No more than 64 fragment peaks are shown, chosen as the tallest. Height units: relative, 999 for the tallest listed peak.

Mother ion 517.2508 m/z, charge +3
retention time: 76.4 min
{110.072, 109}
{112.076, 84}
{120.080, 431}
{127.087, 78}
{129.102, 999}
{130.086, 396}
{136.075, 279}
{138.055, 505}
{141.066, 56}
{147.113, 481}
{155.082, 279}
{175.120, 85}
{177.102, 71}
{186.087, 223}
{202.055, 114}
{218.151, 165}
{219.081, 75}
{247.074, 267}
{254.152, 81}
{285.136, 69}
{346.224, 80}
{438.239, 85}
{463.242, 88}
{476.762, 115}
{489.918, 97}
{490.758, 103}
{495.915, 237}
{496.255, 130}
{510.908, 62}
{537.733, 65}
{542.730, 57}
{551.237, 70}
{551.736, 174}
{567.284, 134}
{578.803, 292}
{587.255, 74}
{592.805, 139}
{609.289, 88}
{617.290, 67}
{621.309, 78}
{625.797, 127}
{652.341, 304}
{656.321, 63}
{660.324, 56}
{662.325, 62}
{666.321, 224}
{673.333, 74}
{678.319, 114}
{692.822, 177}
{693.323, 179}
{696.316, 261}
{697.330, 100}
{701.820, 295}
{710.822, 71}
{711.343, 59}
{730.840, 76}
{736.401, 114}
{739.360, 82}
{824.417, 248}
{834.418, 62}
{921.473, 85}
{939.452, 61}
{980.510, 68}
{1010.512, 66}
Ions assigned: 147.113: y1 +K, 218.151: y2 +A, 438.239: y4 +GY, 567.284: y5 +E, 696.316: y6 +E, 824.417: y7 +K, 476.762: y8²⁺ +K, 578.803: y10²⁺ +GF, 652.341: y11²⁺ +F, 247.074: b2 +(fo)-AM(ox), 129.102: y1-H2O, 130.086: y1-NH3, 678.319: y6-H2O, 693.323: b12-H2O²⁺, 219.081: a2, 120.080: immonium F, 136.075: immonium Y
Matches: {"(fo)-AM(ox)FGFKKEEGYAK": "leaning, 80%", "AM(ox)FGFK(fo)KEEGYAK": "doubtful, 10%"}
Organism: Saccharomyces cerevisiae
Observed mass: 1548.731 Da

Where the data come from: Sampled organism(s): Saccharomyces cerevisiae. The study asks how assembly of respiratory complex IV and ATP synthase (complex V) is coordinated in yeast mitochondria, identifying the protein Mra1 as a brake on complex IV assembly. Mitochondria from wild-type and knockout yeast were analysed by complexome profiling (blue-native gel slices) and by differential label-free proteomics of triplicate mitochondrial preparations. Recorded for this sample: material: mitochondria. The proteins had been digested by trypsin. Spectra from Orbitrap Exploris 480.